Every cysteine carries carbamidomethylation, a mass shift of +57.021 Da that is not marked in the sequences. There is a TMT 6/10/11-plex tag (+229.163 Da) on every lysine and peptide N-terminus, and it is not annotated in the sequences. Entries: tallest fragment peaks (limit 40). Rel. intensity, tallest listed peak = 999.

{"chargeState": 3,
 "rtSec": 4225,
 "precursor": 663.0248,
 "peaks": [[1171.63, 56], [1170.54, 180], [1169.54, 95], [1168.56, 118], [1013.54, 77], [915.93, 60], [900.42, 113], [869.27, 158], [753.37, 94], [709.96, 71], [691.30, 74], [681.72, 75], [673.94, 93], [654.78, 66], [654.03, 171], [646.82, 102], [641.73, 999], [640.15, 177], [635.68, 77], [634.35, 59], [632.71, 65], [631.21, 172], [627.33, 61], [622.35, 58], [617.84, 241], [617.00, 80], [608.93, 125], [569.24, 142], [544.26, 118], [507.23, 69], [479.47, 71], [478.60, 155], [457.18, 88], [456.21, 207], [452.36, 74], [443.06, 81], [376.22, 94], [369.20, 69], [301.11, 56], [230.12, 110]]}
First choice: ASQTGQTALM[+15.9949]LAISHGR - confident, 99%
Formula: C80[13C]4H144N25[15N]O27S
Calculated mass: 1986.0519 Da
Cleavages seen: 8 of 16
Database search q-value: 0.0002
Precursor neutral mass: 1986.053 Da
Residues whose order the peaks leave open: S2-A8, H15-R17
Marked peaks: y3 = 369.20 | y4 = 456.21 | y5 = 569.24 | y6 = 640.15 | y7 = 753.37 | y8 = 900.42 | y9 = 1013.54 | y9++ = 507.23 | b1 = 301.11 | b9++ = 544.26 | b10++ = 617.84 | b12++ = 709.96 | y6-H2O = 622.35 | y11-NH3 = 1168.56 | b8-H2O++ = 478.60 | b10-H2O++ = 608.93 | y4 isotope = 457.18 | y11-NH3 isotope = 1169.54

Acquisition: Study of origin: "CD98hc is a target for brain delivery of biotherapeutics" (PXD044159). Organism(s): Homo sapiens. Brain capillaries lysed in DDM buffer, sonicated, reduced/alkylated, TCA-precipitated, LysC/trypsin digested, TMT 10-plex labelled, pooled, high-pH reversed-phase fractionated into 8 fractions; LC-MS2/MS3 on Orbitrap Fusion. Enzymatic digestion was performed using trypsin. Run on Orbitrap Fusion, fragmented with CID. Fragment tolerance: 0.5 m/z.